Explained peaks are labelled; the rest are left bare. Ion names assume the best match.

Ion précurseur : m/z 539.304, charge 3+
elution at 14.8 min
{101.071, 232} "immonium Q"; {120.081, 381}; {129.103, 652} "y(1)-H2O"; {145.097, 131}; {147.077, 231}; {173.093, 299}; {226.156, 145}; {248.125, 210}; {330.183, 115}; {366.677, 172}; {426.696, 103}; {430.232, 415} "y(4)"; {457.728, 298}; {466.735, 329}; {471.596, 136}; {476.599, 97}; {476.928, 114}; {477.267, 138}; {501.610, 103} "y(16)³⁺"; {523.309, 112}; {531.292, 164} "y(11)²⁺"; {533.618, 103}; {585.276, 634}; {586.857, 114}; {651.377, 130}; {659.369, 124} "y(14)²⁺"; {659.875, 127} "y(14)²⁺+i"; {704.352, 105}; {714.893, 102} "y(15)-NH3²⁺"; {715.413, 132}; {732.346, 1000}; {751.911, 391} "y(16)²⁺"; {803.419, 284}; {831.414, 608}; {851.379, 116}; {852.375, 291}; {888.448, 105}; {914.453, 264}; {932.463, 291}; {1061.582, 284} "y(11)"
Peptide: IGQGAKPGIGGHLPGEK
Confidence: 0.90
Close rivals: -
Modifications: none; Formula: C71H118N22O21; Calculated monoisotopic mass: 1614.8842 Da; Intensity explained: 27%; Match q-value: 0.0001; Neutral mass: 1614.890 Da

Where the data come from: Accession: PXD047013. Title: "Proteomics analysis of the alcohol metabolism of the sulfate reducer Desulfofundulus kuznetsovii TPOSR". The origin of the sample is Desulfofundulus sp. TPOSR. Proteolysis: trypsin. Fragmentation by HCD; spectra measured on Orbitrap Exploris 480.